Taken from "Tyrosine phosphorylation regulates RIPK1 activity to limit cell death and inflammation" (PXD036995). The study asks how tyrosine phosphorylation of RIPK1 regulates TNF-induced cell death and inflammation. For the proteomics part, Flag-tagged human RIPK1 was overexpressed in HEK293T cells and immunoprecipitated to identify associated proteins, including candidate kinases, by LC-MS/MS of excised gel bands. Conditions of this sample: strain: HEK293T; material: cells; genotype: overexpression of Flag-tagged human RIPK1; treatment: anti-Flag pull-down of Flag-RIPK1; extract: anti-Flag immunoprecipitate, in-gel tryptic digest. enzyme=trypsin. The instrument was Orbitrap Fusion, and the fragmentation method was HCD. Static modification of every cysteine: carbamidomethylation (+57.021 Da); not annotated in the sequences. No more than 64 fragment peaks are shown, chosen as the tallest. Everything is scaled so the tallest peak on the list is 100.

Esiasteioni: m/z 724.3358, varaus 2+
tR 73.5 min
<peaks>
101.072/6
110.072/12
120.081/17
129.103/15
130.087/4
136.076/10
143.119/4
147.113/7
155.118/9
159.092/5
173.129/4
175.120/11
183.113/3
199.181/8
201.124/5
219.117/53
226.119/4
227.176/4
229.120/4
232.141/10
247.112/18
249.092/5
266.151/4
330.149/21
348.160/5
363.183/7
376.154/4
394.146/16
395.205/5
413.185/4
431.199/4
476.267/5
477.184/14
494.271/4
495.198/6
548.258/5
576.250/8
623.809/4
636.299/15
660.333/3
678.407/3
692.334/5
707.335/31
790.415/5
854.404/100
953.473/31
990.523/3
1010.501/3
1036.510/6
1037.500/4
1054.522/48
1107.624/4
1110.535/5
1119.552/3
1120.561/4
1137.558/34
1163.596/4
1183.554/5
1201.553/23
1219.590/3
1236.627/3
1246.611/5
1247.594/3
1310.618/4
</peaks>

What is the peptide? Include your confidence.
- M(+15.99)VM(+15.99)TVFACLMGR [confident, 99%]

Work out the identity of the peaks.
175.120 [y1], 232.141 [y2], 363.183 [y3], 476.267 [y4], 636.299 [y5], 707.335 [y6], 854.404 [y7], 953.473 [y8], 1054.522 [y9], 1201.553 [y10], 247.112 [b2], 394.146 [b3], 495.198 [b4], 1036.510 [y9-H2O], 1037.500 [y9-NH3], 1137.558 [y10-CH4SO], 1183.554 [y10-H2O], 1236.627 [y11-CH4SO], 183.113 [b2-CH4SO], 330.149 [b3-CH4SO], 431.199 [b4-CH4SO], 477.184 [b4-H2O], 576.250 [b5-H2O], 219.117 [a2], 692.334 [parent-CH4SO++], 173.129 [internal TV-CO], 201.124 [internal TV], 249.092 [internal M(+15.99)T], 348.160 [internal VM(+15.99)T], 120.081 [immonium F]

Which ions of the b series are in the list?
b2, b3 and b4.